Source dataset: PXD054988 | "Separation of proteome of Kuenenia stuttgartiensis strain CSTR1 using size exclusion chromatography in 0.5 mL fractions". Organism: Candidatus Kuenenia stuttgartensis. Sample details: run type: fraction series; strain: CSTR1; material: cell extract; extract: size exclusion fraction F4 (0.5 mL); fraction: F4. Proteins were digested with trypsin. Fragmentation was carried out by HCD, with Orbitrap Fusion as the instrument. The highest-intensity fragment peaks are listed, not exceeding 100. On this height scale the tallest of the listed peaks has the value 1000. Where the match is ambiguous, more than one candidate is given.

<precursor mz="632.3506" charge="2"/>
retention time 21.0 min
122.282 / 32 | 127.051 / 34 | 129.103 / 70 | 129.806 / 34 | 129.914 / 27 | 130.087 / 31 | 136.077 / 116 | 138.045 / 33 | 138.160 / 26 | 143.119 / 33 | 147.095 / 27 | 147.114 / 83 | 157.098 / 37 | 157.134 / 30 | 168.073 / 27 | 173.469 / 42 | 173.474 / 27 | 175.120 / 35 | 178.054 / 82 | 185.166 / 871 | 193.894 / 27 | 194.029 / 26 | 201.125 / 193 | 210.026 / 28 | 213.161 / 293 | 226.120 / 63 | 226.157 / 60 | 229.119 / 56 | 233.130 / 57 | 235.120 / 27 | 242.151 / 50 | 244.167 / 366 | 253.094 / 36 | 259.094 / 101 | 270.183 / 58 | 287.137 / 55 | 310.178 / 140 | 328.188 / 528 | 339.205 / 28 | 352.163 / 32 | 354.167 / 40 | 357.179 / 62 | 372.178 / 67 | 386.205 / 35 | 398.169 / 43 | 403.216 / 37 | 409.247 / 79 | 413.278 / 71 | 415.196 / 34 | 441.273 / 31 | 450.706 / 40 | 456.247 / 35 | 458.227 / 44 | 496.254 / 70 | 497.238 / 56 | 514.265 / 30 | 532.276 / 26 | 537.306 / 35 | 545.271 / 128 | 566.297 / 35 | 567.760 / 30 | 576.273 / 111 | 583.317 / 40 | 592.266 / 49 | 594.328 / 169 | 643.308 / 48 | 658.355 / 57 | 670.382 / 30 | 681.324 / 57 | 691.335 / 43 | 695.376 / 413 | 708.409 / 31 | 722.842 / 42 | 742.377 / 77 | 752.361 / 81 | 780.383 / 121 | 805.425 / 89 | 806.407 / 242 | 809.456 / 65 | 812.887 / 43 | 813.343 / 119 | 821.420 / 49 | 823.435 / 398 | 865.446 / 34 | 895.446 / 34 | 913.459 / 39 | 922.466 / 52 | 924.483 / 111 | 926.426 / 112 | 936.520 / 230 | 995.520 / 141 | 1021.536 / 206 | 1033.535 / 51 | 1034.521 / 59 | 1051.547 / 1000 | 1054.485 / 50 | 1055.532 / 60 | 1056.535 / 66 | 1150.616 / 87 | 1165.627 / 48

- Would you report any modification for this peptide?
  No.

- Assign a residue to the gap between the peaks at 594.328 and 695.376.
  Peak-to-peak difference 101.048; matches threonine (T), residue mass 101.048.

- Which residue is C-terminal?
  K, lysine.

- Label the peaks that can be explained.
  y1 147.114
y2 310.178
y3 409.247
y4 537.306
y5 594.328
y6 695.376
y7 823.435
y8 936.520
y9 1051.547
y10 1150.616
b2 213.161
b3 328.188
b4 441.273
b6 670.382
y1-H2O 129.103
y1-NH3 130.087
y7-H2O 805.425
y7-NH3 806.407
y7-H2O^2+ 403.216
y9-H2O 1033.535
y9-NH3 1034.521
a2 185.166
a4 413.278
int DI-CO 201.125
int DI 229.119
int IQ 242.151
int QTG 287.137
int DIQ 357.179
int TGQV 386.205
int QTGQ 415.196
int VDIQ 456.247
int DIQT 458.227
Y immonium 136.077

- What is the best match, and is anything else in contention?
  LVDIQTGQVYK
ID confidence: confident, 99%
Alternatives: none

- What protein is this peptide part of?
  DNA-directed RNA polymerase subunit beta (rpoB, Q1Q128, Kuenenia stuttgartiensis), residues 903 to 913.

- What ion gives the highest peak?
  That peak, m/z 1051.547, is y9: the last 9 residues (DIQTGQVYK), charge 1+.

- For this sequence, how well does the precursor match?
  Error -0.3 ppm vs. calculated m/z 632.3508.

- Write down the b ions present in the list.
  b2, b3, b4 and b6.